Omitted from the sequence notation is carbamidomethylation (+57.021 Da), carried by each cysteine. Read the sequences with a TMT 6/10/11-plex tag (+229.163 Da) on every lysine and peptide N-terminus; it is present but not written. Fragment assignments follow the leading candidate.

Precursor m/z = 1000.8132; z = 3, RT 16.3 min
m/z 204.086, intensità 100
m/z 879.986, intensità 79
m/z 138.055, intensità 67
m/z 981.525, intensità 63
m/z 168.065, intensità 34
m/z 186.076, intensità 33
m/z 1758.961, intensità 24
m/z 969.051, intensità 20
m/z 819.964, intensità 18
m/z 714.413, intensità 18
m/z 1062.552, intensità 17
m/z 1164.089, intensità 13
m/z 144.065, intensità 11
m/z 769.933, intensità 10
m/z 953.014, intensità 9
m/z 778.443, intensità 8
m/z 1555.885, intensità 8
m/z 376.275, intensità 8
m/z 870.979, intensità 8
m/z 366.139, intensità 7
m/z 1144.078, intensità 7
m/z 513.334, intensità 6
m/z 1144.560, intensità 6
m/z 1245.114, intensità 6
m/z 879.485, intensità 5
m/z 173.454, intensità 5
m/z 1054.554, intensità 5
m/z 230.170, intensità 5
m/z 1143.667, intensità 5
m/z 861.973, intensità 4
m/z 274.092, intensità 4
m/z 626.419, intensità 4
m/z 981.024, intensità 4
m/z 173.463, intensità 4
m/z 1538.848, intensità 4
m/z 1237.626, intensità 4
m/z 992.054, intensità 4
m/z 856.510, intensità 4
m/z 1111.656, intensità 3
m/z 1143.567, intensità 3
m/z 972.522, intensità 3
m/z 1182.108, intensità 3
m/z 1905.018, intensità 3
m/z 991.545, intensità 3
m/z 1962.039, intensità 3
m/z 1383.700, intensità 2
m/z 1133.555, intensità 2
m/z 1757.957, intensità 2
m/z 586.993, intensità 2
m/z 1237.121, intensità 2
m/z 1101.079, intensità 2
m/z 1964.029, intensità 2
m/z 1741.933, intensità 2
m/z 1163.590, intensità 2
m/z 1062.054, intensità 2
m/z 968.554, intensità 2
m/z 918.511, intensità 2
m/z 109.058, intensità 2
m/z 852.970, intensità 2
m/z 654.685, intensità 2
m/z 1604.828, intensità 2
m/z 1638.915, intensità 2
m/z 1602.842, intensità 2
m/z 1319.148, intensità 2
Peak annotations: 138.055: HexNAc fragment; 144.065: HexNAc fragment; 168.065: HexNAc-2H2O; 186.076: HexNAc-H2O; 204.086: HexNAc; 230.170: intact tag; 366.139: HexHexNAc; 376.275: y(1); 513.334: y(2); 586.993: Y1^3+; 626.419: y(3); 654.685: Y2^3+; 778.443: Y0^2+; 856.510: y(5); 879.986: Y1^2+; 953.014: Y1+Fuc^2+; 981.525: Y2^2+; 1054.554: Y2+Fuc^2+; 1062.552: Y3^2+; 1143.567: Y4^2+; 1144.078: Y4^2+ M+1; 1163.590: b(8)-NH3; 1555.885: Y0; 1758.961: Y1; 1905.018: Y1+Fuc; 1962.039: Y2
Putative peptide: ENN(+1444.53)LTELHK (confidence 90%)
Molecular formula: C118[13C]8H208N20[15N]2O60; Error: +2.2 ppm; Explained intensity: 73%; Cleavages seen: 4 of 8; Measured neutral mass: 2999.418 Da

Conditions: The specimen is from Homo sapiens. Sample details: material: sperm from semen; clinical group: normal. The proteins were cleaved with trypsin. Instrument: Orbitrap Fusion, HCD.